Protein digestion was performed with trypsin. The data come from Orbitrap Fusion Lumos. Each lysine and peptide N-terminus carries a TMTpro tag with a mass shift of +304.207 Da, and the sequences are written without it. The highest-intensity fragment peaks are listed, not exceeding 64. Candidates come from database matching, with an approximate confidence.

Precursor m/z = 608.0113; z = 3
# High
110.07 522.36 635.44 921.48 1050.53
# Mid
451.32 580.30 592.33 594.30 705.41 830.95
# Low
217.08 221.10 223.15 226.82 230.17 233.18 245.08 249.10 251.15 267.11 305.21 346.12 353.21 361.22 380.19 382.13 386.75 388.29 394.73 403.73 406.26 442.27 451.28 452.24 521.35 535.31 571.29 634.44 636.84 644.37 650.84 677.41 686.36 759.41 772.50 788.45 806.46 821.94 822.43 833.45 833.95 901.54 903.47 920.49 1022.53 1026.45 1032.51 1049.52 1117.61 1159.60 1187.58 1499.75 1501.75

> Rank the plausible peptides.
TEGLTDEHIAK [0.99]

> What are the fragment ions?
451.32 is y1+, 522.36 is y2+, 635.44 is y3+, 772.50 is y4+, 386.75 is y4++, 901.54 is y5+, 451.28 is y5++, 1117.61 is y7+, 644.37 is y9++, 406.26 is b1+, 535.31 is b2+, 592.33 is b3+, 705.41 is b4+, 806.46 is b5+, 921.48 is b6+, 1050.53 is b7+, 1187.58 is b8+, 594.30 is b8++, 650.84 is b9++, 686.36 is b10++, 442.27 is y5-H2O++, 788.45 is b5-H2O+, 903.47 is b6-H2O+, 1032.51 is b7-H2O+, 677.41 is a4+, 1022.53 is a7+, 1159.60 is a8+, 217.08 is int. TD, 223.15 is int. HI-CO, 245.08 is int. DE, 249.10 is int. EH-H2O, 251.15 is int. HI, 267.11 is int. EH, 346.12 is int. TDE, 380.19 is int. EHI, 382.13 is int. DEH, 110.07 is H immonium, 305.21 is cleaved tag

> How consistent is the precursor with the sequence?
The calculated m/z comes out at 608.0116, for an error of -0.5 ppm.

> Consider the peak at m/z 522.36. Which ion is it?
mz=522.36; ion=y2+; description=the last 2 residues (AK), charge 1+

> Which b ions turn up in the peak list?
b1, b2, b3, b4, b5, b6, b7, b8, b9 and b10.

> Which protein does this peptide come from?
Small ribosomal subunit protein uS13 (rpsM, Q6MJ33), residues 45 to 55.